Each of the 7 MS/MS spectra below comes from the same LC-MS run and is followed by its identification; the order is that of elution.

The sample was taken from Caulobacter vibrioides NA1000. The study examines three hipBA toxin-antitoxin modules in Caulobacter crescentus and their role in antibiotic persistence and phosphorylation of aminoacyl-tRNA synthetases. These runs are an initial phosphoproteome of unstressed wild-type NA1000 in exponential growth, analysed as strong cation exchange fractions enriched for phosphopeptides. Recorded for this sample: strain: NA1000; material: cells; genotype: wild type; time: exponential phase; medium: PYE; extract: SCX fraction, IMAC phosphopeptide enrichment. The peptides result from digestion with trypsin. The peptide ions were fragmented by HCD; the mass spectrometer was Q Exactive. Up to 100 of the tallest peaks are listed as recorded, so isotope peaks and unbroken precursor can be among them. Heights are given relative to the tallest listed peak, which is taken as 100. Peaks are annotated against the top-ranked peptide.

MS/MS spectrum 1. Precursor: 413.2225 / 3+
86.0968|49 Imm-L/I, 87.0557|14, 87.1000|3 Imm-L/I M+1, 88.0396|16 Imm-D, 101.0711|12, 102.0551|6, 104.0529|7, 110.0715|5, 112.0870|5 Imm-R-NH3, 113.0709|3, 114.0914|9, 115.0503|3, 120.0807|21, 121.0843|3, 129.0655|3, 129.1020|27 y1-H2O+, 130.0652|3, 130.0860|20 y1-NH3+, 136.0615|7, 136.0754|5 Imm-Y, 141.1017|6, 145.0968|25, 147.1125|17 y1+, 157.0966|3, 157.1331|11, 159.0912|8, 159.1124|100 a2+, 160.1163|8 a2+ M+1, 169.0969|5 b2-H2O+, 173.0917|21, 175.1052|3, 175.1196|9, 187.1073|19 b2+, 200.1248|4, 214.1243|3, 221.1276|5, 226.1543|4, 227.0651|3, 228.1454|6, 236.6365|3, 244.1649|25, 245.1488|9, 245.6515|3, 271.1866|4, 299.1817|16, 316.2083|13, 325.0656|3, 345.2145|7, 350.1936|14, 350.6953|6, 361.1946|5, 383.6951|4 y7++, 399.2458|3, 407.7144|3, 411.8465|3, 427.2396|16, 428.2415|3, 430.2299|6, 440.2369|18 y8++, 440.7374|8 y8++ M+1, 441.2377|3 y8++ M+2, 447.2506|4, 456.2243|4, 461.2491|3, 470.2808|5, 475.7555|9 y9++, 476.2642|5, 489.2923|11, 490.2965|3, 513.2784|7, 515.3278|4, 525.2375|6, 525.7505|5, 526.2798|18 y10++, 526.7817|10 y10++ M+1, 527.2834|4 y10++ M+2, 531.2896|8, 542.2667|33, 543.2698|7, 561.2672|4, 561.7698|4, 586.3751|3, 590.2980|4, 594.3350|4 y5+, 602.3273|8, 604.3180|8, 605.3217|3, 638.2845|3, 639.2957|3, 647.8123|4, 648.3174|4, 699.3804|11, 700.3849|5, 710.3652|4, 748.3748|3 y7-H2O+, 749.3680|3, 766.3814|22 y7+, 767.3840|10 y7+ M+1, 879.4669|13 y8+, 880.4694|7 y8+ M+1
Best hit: SVTAIGDRYGAK (near certain)
Modified residues: none; Backbone bonds with an ion: 6 of 11; Order not shown by the fragments: S1-V2, G6-D7, R8-A11
Probable co-eluting peptide: RAAQDPAWTPK/3 at m/z 414.22, with 228.1454 = b2+, 244.1649 = y2+, 299.1817 = b3+, 345.2145 = y3+, 427.2396 = b4+, 531.2896 = y4+, 542.2667 = b5+, 602.3273 = y5+, 699.3804 = y6+

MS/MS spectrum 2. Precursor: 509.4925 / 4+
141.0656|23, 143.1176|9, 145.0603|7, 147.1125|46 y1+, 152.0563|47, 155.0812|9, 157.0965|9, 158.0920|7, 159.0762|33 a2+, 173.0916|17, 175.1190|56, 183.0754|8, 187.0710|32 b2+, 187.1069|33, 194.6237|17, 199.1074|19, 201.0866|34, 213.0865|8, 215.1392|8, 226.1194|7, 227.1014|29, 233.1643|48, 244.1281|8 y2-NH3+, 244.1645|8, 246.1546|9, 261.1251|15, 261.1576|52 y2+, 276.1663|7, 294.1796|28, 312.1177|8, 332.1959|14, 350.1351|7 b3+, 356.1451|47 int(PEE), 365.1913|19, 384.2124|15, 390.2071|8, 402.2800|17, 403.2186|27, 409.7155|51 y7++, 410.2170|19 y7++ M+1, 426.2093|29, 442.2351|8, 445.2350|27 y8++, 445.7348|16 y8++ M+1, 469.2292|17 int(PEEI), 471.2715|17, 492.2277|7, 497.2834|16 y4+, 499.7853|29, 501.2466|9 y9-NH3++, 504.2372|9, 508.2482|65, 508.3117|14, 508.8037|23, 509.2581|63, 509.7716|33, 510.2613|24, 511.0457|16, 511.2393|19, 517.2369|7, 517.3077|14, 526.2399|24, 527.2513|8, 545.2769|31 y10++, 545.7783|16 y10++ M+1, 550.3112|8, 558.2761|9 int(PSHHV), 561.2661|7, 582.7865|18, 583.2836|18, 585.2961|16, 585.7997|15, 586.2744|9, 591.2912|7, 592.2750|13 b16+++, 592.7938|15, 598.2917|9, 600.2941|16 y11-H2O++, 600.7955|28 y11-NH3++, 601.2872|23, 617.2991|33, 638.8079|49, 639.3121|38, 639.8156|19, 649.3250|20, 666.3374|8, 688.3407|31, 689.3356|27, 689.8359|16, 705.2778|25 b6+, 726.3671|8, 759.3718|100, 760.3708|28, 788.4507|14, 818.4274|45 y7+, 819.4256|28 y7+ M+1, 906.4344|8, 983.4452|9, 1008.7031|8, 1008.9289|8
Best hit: GEYPEEIQAEAPSHHVNK (near certain)
Modified residues: none; Backbone bonds with an ion: 9 of 17; Order not shown by the fragments: G1-E2, P4-E6, I7-Q8, A9-E10, P12-H14, H15-V16

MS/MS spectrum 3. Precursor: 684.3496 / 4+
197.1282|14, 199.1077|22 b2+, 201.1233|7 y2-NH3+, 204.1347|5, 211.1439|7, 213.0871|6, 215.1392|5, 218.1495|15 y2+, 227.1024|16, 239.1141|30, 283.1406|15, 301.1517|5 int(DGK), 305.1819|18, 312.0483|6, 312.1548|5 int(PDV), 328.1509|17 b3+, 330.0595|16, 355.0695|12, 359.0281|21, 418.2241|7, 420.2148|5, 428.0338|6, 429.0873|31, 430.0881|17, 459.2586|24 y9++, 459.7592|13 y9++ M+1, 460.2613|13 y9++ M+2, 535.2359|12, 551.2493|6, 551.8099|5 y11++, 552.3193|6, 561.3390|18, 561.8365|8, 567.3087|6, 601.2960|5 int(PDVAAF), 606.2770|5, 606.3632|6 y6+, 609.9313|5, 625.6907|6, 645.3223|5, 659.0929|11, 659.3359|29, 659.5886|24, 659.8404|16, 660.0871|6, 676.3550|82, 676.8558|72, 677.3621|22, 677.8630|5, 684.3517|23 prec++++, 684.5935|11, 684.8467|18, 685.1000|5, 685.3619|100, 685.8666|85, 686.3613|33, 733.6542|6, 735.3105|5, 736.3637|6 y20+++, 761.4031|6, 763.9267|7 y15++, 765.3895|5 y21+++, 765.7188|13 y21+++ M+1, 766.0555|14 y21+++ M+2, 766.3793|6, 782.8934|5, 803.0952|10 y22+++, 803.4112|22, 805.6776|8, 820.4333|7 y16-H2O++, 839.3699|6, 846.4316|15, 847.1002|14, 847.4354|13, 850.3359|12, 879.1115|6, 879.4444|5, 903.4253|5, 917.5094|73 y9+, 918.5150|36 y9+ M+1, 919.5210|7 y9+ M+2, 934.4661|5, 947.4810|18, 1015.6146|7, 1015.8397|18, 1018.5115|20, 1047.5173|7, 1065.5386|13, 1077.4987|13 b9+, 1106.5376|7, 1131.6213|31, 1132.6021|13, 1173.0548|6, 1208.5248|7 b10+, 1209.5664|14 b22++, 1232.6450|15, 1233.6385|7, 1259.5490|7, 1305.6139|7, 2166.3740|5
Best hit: TPELSYDRDMPIVDGKPDVAAFVAK (near certain)
Modified residues: none; Backbone bonds with an ion: 11 of 24; Order not shown by the fragments: T1-P2, Y6-D9, P11-D14, G15-K16, P17-V19, A20-F22, A24-K25

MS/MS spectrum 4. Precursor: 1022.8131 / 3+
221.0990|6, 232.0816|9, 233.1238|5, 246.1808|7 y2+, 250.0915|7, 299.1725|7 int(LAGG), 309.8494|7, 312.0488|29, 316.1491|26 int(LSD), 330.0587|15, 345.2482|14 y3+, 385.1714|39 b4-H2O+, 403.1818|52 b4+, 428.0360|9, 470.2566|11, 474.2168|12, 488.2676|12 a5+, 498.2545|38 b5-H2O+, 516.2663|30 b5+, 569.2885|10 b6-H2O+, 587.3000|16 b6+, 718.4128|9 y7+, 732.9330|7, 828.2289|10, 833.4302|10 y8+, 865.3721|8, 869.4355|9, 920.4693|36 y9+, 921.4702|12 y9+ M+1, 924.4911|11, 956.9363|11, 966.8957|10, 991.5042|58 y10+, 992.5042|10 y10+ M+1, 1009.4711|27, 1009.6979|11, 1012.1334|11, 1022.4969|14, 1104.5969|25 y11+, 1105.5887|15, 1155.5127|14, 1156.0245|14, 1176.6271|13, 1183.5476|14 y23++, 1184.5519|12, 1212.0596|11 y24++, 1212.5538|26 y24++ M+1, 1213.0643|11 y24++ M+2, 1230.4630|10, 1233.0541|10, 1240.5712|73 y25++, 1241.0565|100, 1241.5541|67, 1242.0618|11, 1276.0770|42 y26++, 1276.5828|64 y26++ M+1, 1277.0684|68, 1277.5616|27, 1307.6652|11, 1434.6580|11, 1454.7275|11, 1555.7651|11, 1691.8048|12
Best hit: SLSDLAGGGAGDNEMHTFMALASDNSATVVK (very likely)
Modified residues: none; Backbone bonds with an ion: 12 of 30; Order not shown by the fragments: S1-D4, G9-A20, N25-T28, V30-K31

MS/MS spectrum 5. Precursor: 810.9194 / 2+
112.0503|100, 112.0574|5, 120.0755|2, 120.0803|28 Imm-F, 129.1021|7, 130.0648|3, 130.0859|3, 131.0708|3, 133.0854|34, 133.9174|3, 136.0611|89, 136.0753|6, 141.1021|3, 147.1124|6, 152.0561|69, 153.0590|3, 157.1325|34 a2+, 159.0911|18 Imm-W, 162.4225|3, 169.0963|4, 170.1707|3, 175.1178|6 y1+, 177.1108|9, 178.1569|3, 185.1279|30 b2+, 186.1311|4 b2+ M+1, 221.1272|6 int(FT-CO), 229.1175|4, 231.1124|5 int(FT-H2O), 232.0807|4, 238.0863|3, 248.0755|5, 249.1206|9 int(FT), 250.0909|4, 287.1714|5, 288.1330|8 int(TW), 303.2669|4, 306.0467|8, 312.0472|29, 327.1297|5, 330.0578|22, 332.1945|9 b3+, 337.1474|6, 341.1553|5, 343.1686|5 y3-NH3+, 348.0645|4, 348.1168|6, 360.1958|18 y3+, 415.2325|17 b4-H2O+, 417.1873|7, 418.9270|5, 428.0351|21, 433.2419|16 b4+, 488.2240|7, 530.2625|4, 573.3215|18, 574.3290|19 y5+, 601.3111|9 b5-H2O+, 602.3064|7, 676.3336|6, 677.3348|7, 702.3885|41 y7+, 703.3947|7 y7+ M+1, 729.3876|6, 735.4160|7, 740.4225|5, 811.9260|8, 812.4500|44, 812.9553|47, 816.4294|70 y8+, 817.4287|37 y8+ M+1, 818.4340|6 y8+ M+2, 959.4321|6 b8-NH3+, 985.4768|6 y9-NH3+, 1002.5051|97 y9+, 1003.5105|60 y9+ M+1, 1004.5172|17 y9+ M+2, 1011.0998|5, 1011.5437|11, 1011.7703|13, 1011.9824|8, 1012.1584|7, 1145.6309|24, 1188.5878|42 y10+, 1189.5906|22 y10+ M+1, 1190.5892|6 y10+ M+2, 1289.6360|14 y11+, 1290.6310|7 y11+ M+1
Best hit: AIFTWWNGATLGQR (near certain)
Modified residues: none; Backbone bonds with an ion: 9 of 13; Order not shown by the fragments: A1-I2, G8-A9, T10-L11, G12-Q13

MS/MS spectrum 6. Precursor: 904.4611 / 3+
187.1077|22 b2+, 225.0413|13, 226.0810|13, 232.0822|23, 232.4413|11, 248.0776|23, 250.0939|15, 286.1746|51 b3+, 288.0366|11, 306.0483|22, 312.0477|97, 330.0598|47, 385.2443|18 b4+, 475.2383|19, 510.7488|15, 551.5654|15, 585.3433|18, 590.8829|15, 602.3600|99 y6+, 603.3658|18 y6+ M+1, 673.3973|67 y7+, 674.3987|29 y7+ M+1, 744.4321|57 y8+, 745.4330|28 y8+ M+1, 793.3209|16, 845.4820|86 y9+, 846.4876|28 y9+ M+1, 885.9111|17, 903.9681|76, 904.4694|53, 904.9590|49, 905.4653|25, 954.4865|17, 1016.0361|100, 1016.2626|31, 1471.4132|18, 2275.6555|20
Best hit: SVVVDPAQSSAWYFDTLTAAGATVVR (very likely)
Modified residues: none; Backbone bonds with an ion: 7 of 25; Order not shown by the fragments: S1-V2, D5-L17, G21-R26

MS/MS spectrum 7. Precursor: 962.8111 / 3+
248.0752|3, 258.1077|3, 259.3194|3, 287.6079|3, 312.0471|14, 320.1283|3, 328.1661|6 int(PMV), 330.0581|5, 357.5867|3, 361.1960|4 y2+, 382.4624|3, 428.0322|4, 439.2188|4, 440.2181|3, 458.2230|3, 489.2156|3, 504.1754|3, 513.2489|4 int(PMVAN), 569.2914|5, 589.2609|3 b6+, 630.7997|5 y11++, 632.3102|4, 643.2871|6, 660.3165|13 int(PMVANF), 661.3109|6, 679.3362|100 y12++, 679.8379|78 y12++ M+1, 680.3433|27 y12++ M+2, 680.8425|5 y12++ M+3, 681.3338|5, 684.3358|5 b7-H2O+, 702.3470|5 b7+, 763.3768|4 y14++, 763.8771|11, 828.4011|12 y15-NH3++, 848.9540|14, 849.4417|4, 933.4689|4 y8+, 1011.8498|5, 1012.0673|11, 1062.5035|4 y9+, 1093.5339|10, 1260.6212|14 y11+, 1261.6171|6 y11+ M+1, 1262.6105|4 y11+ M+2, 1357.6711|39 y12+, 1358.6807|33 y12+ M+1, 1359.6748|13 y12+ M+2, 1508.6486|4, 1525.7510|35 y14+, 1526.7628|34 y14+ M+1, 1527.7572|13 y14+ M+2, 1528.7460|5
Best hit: GMDTLALPMVANFPAPPTEEASTAIWR (very likely)
Modified residues: none; Backbone bonds with an ion: 8 of 26; Order not shown by the fragments: G1-A6, P8-F13, P14-A15, P17-T18, E20-I25, W26-R27